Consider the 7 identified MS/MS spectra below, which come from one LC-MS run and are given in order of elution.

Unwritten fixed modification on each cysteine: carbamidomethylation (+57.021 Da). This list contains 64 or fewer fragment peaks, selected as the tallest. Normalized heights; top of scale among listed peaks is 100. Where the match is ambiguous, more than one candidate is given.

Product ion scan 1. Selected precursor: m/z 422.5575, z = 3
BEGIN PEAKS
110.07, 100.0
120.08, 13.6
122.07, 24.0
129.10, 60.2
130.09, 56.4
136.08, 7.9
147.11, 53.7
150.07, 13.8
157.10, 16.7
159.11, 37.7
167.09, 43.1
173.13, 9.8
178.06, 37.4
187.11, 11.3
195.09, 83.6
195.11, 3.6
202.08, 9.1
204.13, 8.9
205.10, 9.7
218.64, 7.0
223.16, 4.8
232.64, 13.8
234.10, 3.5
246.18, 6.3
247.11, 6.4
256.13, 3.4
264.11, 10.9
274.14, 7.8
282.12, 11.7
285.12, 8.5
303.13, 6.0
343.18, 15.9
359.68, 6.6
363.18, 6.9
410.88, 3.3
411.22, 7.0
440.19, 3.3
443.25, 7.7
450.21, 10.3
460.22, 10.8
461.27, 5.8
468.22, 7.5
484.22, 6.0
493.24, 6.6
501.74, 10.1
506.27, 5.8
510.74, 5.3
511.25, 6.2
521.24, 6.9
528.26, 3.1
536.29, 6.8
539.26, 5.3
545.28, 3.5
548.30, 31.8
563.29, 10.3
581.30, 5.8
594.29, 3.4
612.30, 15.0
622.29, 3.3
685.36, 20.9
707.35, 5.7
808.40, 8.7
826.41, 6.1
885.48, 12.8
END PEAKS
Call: GHSVSIHSNTVK, near certain, 99%
Backbone bonds with an ion: 10 of 11
Residues whose order the peaks leave open: G1-H2
Interpreted peaks:
BEGIN PEAKS
110.07, 100.0 imm. H
120.08, 13.6 none
122.07, 24.0 none
129.10, 60.2 y1-H2O
130.09, 56.4 y1-NH3
136.08, 7.9 none
147.11, 53.7 y1
150.07, 13.8 none
157.10, 16.7 none
159.11, 37.7 SV-CO internal
167.09, 43.1 a2
173.13, 9.8 none
178.06, 37.4 none
187.11, 11.3 SV internal
195.09, 83.6 b2
195.11, 3.6 none
202.08, 9.1 SN internal
204.13, 8.9 none
205.10, 9.7 none
218.64, 7.0 none
223.16, 4.8 none
232.64, 13.8 none
234.10, 3.5 none
246.18, 6.3 y2
247.11, 6.4 none
256.13, 3.4 SVS-H2O internal
264.11, 10.9 b3-H2O
274.14, 7.8 SVS internal
282.12, 11.7 b3
285.12, 8.5 SNT-H2O internal
303.13, 6.0 SNT internal
343.18, 15.9 y6^2
359.68, 6.6 b7^2
363.18, 6.9 b4-H2O
410.88, 3.3 none
411.22, 7.0 none
440.19, 3.3 HSNT internal
443.25, 7.7 y8^2
450.21, 10.3 b5-H2O
460.22, 10.8 b9^2
461.27, 5.8 y4
468.22, 7.5 b5
484.22, 6.0 none
493.24, 6.6 none
501.74, 10.1 b10-H2O^2
506.27, 5.8 none
510.74, 5.3 b10^2
511.25, 6.2 none
521.24, 6.9 none
528.26, 3.1 none
536.29, 6.8 y10^2
539.26, 5.3 none
545.28, 3.5 none
548.30, 31.8 y5
563.29, 10.3 b6-H2O
581.30, 5.8 b6
594.29, 3.4 none
612.30, 15.0 none
622.29, 3.3 none
685.36, 20.9 y6
707.35, 5.7 none
808.40, 8.7 none
826.41, 6.1 none
885.48, 12.8 y8
END PEAKS

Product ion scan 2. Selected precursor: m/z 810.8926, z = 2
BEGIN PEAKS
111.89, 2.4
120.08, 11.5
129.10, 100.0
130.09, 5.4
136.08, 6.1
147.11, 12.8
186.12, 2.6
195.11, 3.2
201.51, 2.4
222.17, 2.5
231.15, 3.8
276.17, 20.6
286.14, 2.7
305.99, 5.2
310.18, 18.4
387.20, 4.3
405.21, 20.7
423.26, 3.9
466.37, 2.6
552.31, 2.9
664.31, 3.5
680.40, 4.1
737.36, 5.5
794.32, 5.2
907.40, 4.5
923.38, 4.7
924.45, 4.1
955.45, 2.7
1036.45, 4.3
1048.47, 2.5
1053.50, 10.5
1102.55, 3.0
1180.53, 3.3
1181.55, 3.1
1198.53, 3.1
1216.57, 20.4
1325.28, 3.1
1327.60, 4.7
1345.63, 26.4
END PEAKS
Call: FKEYEDEKEIYK, near certain, 99%
Backbone bonds with an ion: 10 of 11
Residues whose order the peaks leave open: D6-E7
Interpreted peaks:
BEGIN PEAKS
111.89, 2.4 none
120.08, 11.5 imm. F
129.10, 100.0 y1-H2O
130.09, 5.4 y1-NH3
136.08, 6.1 imm. Y
147.11, 12.8 y1
186.12, 2.6 none
195.11, 3.2 none
201.51, 2.4 none
222.17, 2.5 none
231.15, 3.8 none
276.17, 20.6 b2
286.14, 2.7 none
305.99, 5.2 none
310.18, 18.4 y2
387.20, 4.3 b3-H2O
405.21, 20.7 b3
423.26, 3.9 y3
466.37, 2.6 none
552.31, 2.9 y4
664.31, 3.5 y10-H2O^2
680.40, 4.1 y5
737.36, 5.5 y11^2
794.32, 5.2 b6-H2O
907.40, 4.5 none
923.38, 4.7 b7-H2O
924.45, 4.1 y7
955.45, 2.7 none
1036.45, 4.3 none
1048.47, 2.5 none
1053.50, 10.5 y8
1102.55, 3.0 none
1180.53, 3.3 b9-H2O
1181.55, 3.1 none
1198.53, 3.1 b9
1216.57, 20.4 y9
1325.28, 3.1 none
1327.60, 4.7 y10-H2O
1345.63, 26.4 y10
END PEAKS

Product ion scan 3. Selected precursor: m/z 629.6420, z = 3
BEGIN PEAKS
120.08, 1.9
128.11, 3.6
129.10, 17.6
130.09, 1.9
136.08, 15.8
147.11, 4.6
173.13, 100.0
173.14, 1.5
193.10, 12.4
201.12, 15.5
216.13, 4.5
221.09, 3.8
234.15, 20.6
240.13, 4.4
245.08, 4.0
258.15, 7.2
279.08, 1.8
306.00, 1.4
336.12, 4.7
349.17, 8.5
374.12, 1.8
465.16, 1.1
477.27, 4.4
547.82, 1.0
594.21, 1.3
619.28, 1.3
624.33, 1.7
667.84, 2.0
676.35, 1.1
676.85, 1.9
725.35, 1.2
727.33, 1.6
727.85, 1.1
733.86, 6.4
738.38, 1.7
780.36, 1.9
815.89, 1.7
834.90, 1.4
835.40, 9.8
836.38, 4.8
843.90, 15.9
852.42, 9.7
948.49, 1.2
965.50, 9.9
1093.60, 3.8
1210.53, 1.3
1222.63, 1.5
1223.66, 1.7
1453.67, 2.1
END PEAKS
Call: SLGYDEEKINNFKDSK, near certain, 99%
Backbone bonds with an ion: 13 of 15
Residues whose order the peaks leave open: S1-L2
Interpreted peaks:
BEGIN PEAKS
120.08, 1.9 imm. F
128.11, 3.6 none
129.10, 17.6 y1-H2O
130.09, 1.9 y1-NH3
136.08, 15.8 imm. Y
147.11, 4.6 y1
173.13, 100.0 a2
173.14, 1.5 none
193.10, 12.4 GY-CO internal
201.12, 15.5 b2
216.13, 4.5 y2-H2O
221.09, 3.8 GY internal
234.15, 20.6 y2
240.13, 4.4 b3-H2O
245.08, 4.0 DE internal
258.15, 7.2 b3
279.08, 1.8 none
306.00, 1.4 none
336.12, 4.7 GYD internal
349.17, 8.5 y3
374.12, 1.8 DEE internal
465.16, 1.1 GYDE internal
477.27, 4.4 y4
547.82, 1.0 none
594.21, 1.3 none
619.28, 1.3 none
624.33, 1.7 y5
667.84, 2.0 y11-NH3^2
676.35, 1.1 y11^2
676.85, 1.9 none
725.35, 1.2 y12-NH3^2
727.33, 1.6 none
727.85, 1.1 none
733.86, 6.4 y12^2
738.38, 1.7 y6
780.36, 1.9 none
815.89, 1.7 none
834.90, 1.4 y14-H2O^2
835.40, 9.8 y7-NH3
836.38, 4.8 none
843.90, 15.9 y14^2
852.42, 9.7 y7
948.49, 1.2 none
965.50, 9.9 y8
1093.60, 3.8 y9
1210.53, 1.3 none
1222.63, 1.5 none
1223.66, 1.7 none
1453.67, 2.1 none
END PEAKS

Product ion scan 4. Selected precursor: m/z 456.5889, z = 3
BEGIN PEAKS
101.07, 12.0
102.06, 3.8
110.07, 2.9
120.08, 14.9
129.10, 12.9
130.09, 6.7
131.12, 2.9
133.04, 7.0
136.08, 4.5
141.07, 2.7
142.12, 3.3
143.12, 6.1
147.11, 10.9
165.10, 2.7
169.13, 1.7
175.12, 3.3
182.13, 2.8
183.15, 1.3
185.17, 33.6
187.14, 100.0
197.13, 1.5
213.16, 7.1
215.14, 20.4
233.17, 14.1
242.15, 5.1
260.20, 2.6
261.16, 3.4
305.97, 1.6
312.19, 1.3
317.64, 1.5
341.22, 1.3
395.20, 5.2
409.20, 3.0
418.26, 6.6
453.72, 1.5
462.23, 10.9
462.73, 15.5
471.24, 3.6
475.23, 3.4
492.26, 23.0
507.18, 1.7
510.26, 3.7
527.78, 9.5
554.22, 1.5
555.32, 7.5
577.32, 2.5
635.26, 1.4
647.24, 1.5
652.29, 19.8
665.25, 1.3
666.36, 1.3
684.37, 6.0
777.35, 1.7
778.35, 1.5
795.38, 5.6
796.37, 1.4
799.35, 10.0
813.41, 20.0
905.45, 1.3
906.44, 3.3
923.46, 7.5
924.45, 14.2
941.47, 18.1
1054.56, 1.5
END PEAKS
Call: TLVIQEEHGTLK, near certain, 99%
Backbone bonds with an ion: 9 of 11
Residues whose order the peaks leave open: T1-L2, G9-T10
Interpreted peaks:
BEGIN PEAKS
101.07, 12.0 imm. Q
102.06, 3.8 imm. E
110.07, 2.9 imm. H
120.08, 14.9 none
129.10, 12.9 y1-H2O
130.09, 6.7 y1-NH3
131.12, 2.9 none
133.04, 7.0 none
136.08, 4.5 none
141.07, 2.7 none
142.12, 3.3 none
143.12, 6.1 none
147.11, 10.9 y1
165.10, 2.7 none
169.13, 1.7 none
175.12, 3.3 none
182.13, 2.8 none
183.15, 1.3 none
185.17, 33.6 LV-CO internal
187.14, 100.0 a2
197.13, 1.5 b2-H2O
213.16, 7.1 LV internal
215.14, 20.4 b2
233.17, 14.1 none
242.15, 5.1 IQ internal
260.20, 2.6 y2
261.16, 3.4 none
305.97, 1.6 none
312.19, 1.3 none
317.64, 1.5 none
341.22, 1.3 none
395.20, 5.2 none
409.20, 3.0 none
418.26, 6.6 y4
453.72, 1.5 none
462.23, 10.9 y8-H2O^2
462.73, 15.5 y8-NH3^2
471.24, 3.6 y8^2
475.23, 3.4 none
492.26, 23.0 none
507.18, 1.7 none
510.26, 3.7 none
527.78, 9.5 y9^2
554.22, 1.5 none
555.32, 7.5 y5
577.32, 2.5 y10^2
635.26, 1.4 none
647.24, 1.5 none
652.29, 19.8 none
665.25, 1.3 none
666.36, 1.3 y6-H2O
684.37, 6.0 y6
777.35, 1.7 none
778.35, 1.5 none
795.38, 5.6 none
796.37, 1.4 none
799.35, 10.0 none
813.41, 20.0 y7
905.45, 1.3 none
906.44, 3.3 none
923.46, 7.5 y8-H2O
924.45, 14.2 y8-NH3
941.47, 18.1 y8
1054.56, 1.5 y9
END PEAKS

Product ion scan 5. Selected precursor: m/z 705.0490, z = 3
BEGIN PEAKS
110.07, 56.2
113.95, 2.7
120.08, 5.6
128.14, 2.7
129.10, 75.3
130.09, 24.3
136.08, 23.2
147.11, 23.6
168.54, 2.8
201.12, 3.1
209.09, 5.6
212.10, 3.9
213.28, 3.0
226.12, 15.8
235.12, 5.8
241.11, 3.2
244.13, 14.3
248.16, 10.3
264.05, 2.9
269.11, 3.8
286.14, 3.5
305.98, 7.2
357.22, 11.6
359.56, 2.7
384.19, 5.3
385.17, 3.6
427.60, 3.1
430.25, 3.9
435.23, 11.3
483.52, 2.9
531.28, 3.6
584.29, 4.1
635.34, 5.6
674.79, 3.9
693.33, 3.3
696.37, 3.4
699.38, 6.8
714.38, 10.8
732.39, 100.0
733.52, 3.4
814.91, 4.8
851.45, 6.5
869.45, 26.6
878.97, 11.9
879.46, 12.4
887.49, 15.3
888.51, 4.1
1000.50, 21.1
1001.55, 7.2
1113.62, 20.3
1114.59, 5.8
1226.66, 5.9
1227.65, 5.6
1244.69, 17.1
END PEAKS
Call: KDIKDSSIILMHPTNATTK, near certain, 99%
Backbone bonds with an ion: 10 of 18
Residues whose order the peaks leave open: K1-D2, D5-I8, T14-T17
Interpreted peaks:
BEGIN PEAKS
110.07, 56.2 imm. H
113.95, 2.7 none
120.08, 5.6 none
128.14, 2.7 none
129.10, 75.3 y1-H2O
130.09, 24.3 y1-NH3
136.08, 23.2 none
147.11, 23.6 y1
168.54, 2.8 none
201.12, 3.1 SI internal
209.09, 5.6 none
212.10, 3.9 none
213.28, 3.0 none
226.12, 15.8 b2-H2O
235.12, 5.8 HP internal
241.11, 3.2 MH-CO internal
244.13, 14.3 b2
248.16, 10.3 y2
264.05, 2.9 none
269.11, 3.8 MH internal
286.14, 3.5 none
305.98, 7.2 none
357.22, 11.6 b3
359.56, 2.7 none
384.19, 5.3 PTNA internal
385.17, 3.6 none
427.60, 3.1 none
430.25, 3.9 none
435.23, 11.3 y8^2
483.52, 2.9 none
531.28, 3.6 none
584.29, 4.1 none
635.34, 5.6 y6
674.79, 3.9 none
693.33, 3.3 none
696.37, 3.4 none
699.38, 6.8 prec-NH3^3
714.38, 10.8 y7-H2O
732.39, 100.0 y7
733.52, 3.4 none
814.91, 4.8 y15^2
851.45, 6.5 y8-H2O
869.45, 26.6 y8
878.97, 11.9 y16^2
879.46, 12.4 none
887.49, 15.3 b8
888.51, 4.1 none
1000.50, 21.1 y9
1001.55, 7.2 none
1113.62, 20.3 none
1114.59, 5.8 none
1226.66, 5.9 y11
1227.65, 5.6 none
1244.69, 17.1 b11
END PEAKS

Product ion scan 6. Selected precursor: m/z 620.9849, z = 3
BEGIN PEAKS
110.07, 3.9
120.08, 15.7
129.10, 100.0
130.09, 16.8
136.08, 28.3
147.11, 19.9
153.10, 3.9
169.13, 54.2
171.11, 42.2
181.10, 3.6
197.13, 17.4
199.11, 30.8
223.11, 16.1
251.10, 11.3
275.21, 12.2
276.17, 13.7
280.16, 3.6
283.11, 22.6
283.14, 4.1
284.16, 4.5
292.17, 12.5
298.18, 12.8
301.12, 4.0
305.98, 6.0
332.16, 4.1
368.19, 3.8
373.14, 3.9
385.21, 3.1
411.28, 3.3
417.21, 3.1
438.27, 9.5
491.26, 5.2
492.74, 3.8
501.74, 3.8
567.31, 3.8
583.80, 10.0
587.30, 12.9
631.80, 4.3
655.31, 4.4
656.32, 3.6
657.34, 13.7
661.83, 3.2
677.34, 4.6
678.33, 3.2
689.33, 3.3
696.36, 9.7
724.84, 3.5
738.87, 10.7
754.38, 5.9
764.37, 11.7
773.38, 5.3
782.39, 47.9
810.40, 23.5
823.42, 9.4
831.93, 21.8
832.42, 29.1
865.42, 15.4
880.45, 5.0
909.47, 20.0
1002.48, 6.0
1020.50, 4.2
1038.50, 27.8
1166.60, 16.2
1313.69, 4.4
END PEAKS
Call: TPVSYFKEVNEEYKK, near certain, 99%
Backbone bonds with an ion: 14 of 14
Residues whose order the peaks leave open: none
Interpreted peaks:
BEGIN PEAKS
110.07, 3.9 none
120.08, 15.7 imm. F
129.10, 100.0 y1-H2O
130.09, 16.8 y1-NH3
136.08, 28.3 imm. Y
147.11, 19.9 y1
153.10, 3.9 none
169.13, 54.2 PV-CO internal
171.11, 42.2 a2
181.10, 3.6 b2-H2O
197.13, 17.4 PV internal
199.11, 30.8 b2
223.11, 16.1 SY-CO internal
251.10, 11.3 SY internal
275.21, 12.2 y2
276.17, 13.7 FK internal
280.16, 3.6 b3-H2O
283.11, 22.6 none
283.14, 4.1 none
284.16, 4.5 y4^2
292.17, 12.5 YK internal
298.18, 12.8 b3
301.12, 4.0 none
305.98, 6.0 none
332.16, 4.1 none
368.19, 3.8 none
373.14, 3.9 NEE internal
385.21, 3.1 b4
411.28, 3.3 none
417.21, 3.1 none
438.27, 9.5 y3
491.26, 5.2 none
492.74, 3.8 none
501.74, 3.8 none
567.31, 3.8 y4
583.80, 10.0 y9^2
587.30, 12.9 y14^3
631.80, 4.3 none
655.31, 4.4 none
656.32, 3.6 none
657.34, 13.7 y10^2
661.83, 3.2 none
677.34, 4.6 b6-H2O
678.33, 3.2 none
689.33, 3.3 none
696.36, 9.7 y5
724.84, 3.5 none
738.87, 10.7 y11^2
754.38, 5.9 none
764.37, 11.7 none
773.38, 5.3 y12-H2O^2
782.39, 47.9 y12^2
810.40, 23.5 y6
823.42, 9.4 b7
831.93, 21.8 y13^2
832.42, 29.1 y13^2 13C
865.42, 15.4 none
880.45, 5.0 y14^2
909.47, 20.0 y7
1002.48, 6.0 none
1020.50, 4.2 y8-H2O
1038.50, 27.8 y8
1166.60, 16.2 y9
1313.69, 4.4 y10
END PEAKS

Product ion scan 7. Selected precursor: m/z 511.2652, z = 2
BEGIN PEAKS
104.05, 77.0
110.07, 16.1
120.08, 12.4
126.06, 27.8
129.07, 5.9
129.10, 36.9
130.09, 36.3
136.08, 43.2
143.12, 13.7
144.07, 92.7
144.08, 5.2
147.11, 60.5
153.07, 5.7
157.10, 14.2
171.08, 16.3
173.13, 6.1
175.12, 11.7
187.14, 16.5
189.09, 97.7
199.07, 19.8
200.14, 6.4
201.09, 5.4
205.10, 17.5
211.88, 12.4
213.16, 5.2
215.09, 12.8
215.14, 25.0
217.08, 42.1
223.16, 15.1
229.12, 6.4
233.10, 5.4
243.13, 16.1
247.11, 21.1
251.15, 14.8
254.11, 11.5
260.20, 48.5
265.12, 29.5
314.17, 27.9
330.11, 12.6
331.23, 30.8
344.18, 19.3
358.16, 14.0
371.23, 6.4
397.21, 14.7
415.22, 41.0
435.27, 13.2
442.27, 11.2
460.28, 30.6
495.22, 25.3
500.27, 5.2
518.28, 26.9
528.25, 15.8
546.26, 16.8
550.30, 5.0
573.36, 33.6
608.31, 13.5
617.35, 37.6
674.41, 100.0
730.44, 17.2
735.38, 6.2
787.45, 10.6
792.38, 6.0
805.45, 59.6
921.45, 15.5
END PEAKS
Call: DTMTLEAIK, near certain, 99%
Backbone bonds with an ion: 7 of 8
Residues whose order the peaks leave open: D1-T2
Interpreted peaks:
BEGIN PEAKS
104.05, 77.0 imm. M
110.07, 16.1 none
120.08, 12.4 none
126.06, 27.8 none
129.07, 5.9 none
129.10, 36.9 y1-H2O
130.09, 36.3 y1-NH3
136.08, 43.2 none
143.12, 13.7 none
144.07, 92.7 none
144.08, 5.2 none
147.11, 60.5 y1
153.07, 5.7 none
157.10, 14.2 none
171.08, 16.3 none
173.13, 6.1 none
175.12, 11.7 none
187.14, 16.5 TL-CO internal
189.09, 97.7 a2
199.07, 19.8 b2-H2O
200.14, 6.4 none
201.09, 5.4 EA internal
205.10, 17.5 TM-CO internal
211.88, 12.4 none
213.16, 5.2 none
215.09, 12.8 TM-H2O internal
215.14, 25.0 TL internal
217.08, 42.1 b2
223.16, 15.1 none
229.12, 6.4 none
233.10, 5.4 TM internal
243.13, 16.1 LE internal
247.11, 21.1 none
251.15, 14.8 none
254.11, 11.5 none
260.20, 48.5 y2
265.12, 29.5 none
314.17, 27.9 LEA internal
330.11, 12.6 b3-H2O
331.23, 30.8 y3
344.18, 19.3 TLE internal
358.16, 14.0 none
371.23, 6.4 none
397.21, 14.7 none
415.22, 41.0 TLEA internal
435.27, 13.2 none
442.27, 11.2 y4-H2O
460.28, 30.6 y4
495.22, 25.3 none
500.27, 5.2 none
518.28, 26.9 none
528.25, 15.8 none
546.26, 16.8 none
550.30, 5.0 none
573.36, 33.6 y5
608.31, 13.5 none
617.35, 37.6 none
674.41, 100.0 y6
730.44, 17.2 none
735.38, 6.2 none
787.45, 10.6 y7-H2O
792.38, 6.0 none
805.45, 59.6 y7
921.45, 15.5 none
END PEAKS

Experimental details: The biological material was derived from Clostridioides difficile 630. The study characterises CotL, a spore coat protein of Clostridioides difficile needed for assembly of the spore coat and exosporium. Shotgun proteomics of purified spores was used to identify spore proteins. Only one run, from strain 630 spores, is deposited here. Conditions of this sample: strain: 630; material: spores; extract: total spore proteins, urea 8 M. The protein sample was treated with trypsin for digestion. The instrument in this experiment was Q Exactive HF; ions were fragmented by HCD.